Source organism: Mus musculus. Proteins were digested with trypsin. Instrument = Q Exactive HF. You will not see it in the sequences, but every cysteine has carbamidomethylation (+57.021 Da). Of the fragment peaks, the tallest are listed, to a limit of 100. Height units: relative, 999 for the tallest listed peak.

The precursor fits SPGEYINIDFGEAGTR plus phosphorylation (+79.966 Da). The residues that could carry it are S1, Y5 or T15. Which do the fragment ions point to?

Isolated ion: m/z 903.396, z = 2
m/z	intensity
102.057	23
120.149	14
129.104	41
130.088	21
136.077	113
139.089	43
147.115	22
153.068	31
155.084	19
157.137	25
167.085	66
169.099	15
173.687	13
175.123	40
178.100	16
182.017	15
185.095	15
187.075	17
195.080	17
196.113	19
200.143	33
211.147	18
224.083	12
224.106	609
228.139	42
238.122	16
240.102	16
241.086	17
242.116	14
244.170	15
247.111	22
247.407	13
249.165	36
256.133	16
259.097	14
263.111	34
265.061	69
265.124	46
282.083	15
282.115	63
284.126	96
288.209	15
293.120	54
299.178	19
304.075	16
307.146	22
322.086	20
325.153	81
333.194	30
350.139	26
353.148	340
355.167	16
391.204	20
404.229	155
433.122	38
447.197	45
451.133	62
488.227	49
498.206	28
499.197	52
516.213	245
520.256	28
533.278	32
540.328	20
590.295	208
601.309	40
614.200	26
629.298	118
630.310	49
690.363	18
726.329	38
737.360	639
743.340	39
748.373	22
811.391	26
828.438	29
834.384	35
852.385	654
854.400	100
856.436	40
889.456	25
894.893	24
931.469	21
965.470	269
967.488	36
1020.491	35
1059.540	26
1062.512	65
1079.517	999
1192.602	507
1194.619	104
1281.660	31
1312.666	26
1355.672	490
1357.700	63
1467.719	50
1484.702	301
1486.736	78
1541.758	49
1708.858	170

So it is S1: S(+79.97)PGEYINIDFGEAGTR. The ion evidence from b_2 at 265.061, y_12 at 1355.672 and y_13 at 1484.702 matches a modified S1 and not a modification on Y5. What is seen for y_7 at 737.360, y_8 at 852.385 and y_10 at 1079.517 fits S1 and does not fit T15.

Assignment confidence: 99%
Labelled peaks: 1079.52: y_10, 852.39: y_8, 737.36: y_7, 224.11: b_3-98, 1192.60: y_11, 1355.67: y_12, 353.15: b_4-98, 1484.70: y_13, 965.47: y_9, 516.21: b_5-98, 590.30: y_6, 404.23: y_4, 629.30: b_6-98, 136.08: Y immonium, 854.40: precursor-98^2, 284.13: internal PGE, 265.06: b_2, 167.09: b_2-98, 1062.51: y_10-17, 451.13: b_4, 1541.76: y_14, 856.44: b_8-98, 175.12: y_1, 743.34: b_7-98, 433.12: b_4-18, 834.38: y_8-18, 533.28: y_5, 333.19: y_3, 350.14: internal GEY, 614.20: b_5, 811.39: y_15-17^2, 894.89: precursor-17^2, 102.06: E immonium, 322.09: b_3, 391.20: internal YIN, 155.08: internal PG, 187.08: internal GE, 304.08: b_3-18